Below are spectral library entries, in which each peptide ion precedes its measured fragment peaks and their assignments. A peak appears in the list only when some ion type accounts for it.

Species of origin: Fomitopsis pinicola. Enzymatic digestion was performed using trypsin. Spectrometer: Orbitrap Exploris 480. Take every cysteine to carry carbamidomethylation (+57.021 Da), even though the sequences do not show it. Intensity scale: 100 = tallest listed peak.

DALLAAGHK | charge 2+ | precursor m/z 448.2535
129.102 19 y1-H2O
130.086 7 y1-NH3
147.113 14 y1
157.134 16 internal-AL-CO
159.077 79 a2
167.092 6 internal-GH-CO
185.129 12 internal-AL
187.071 74 b2
195.088 11 internal-GH
199.180 24 internal-LL-CO
227.176 9 internal-LL
266.127 8 internal-AGH
266.163 12 y2-H2O
272.162 15 a3
284.170 24 y2
298.680 7 y6++
300.155 51 b3
337.163 19 internal-AAGH
341.194 24 y3
412.229 29 y4
413.243 7 b4
483.268 100 y5
596.351 96 y6
709.440 34 y7
Certainty: 0.99

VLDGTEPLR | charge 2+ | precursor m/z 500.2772
175.119 18 y1
185.165 75 a2
213.160 18 b2
299.173 9 y5-H2O++
368.231 8 y3-NH3
385.256 22 y3
514.301 8 y4
615.346 7 y5
672.369 44 y6
787.394 100 y7
900.480 18 y8
Certainty: 0.99

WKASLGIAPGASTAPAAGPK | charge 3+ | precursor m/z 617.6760
129.102 53 y1-H2O
147.114 42 y1
155.082 68 internal-PG
157.133 99 internal-IA-CO
159.091 32 immonium W
185.128 25 internal-IA
226.119 75 internal-APG
301.185 36 y3
512.770 100 y12++
540.315 99 y6
611.353 38 y7
643.349 22 b6
712.394 49 y8
756.441 30 b7
799.435 81 y9
827.477 40 b8
870.467 35 y10
927.491 92 y11
1024.540 67 y12
Certainty: 0.99